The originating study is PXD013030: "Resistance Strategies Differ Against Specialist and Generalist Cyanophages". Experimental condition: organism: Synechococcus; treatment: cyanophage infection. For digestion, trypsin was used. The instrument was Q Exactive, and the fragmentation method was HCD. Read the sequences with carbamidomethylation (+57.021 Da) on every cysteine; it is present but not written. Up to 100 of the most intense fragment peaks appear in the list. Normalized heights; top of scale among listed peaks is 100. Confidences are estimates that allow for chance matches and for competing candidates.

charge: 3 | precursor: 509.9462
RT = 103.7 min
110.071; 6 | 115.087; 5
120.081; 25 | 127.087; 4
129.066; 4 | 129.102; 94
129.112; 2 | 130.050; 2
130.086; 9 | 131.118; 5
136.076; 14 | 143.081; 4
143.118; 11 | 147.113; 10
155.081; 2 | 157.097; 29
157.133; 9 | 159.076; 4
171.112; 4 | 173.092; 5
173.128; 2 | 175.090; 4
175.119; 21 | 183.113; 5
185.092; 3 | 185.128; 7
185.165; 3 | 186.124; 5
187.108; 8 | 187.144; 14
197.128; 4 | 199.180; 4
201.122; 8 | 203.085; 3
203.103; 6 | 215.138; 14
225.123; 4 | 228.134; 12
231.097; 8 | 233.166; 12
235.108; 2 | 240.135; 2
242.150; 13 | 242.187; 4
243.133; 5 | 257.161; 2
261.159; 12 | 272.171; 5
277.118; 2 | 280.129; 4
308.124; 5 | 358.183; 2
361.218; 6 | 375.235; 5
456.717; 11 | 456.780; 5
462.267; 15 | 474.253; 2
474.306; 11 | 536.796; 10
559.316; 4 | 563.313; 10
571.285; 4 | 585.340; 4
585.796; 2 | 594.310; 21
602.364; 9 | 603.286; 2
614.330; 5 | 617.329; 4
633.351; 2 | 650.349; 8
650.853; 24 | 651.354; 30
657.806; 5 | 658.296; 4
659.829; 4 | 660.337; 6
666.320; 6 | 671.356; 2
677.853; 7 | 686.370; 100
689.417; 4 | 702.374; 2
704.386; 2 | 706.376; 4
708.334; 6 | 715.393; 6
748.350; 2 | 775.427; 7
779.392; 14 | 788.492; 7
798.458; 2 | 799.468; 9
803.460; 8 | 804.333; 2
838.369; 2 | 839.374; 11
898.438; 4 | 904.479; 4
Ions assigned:
175.119: y1+
361.218: y3+
474.306: y4+
602.364: y5+
536.796: y9++
594.310: y10++
650.853: y11++
686.370: y12++
157.097: b2+
228.134: b3+
257.161: y2-NH3+
585.340: y5-NH3+
585.796: y10-NH3++
677.853: y12-NH3++
129.102: a2+
143.118: VA-CO internal
157.133: AL-CO internal
171.112: VA internal
173.128: LS-CO internal
183.113: LS-H2O internal
185.128: AL internal
187.108: SV internal
201.122: LS internal
242.150: QL internal
129.112: R immonium
651.354: y11++ isotope
Likeliest peptide: GVALDRDQAQLSVR, 0.99
Error: +0.2 ppm
Intensity explained: 52%
Neutral mass: 1526.817 Da
Residues whose order the peaks leave open: G1-V2, R6-A9, S12-V13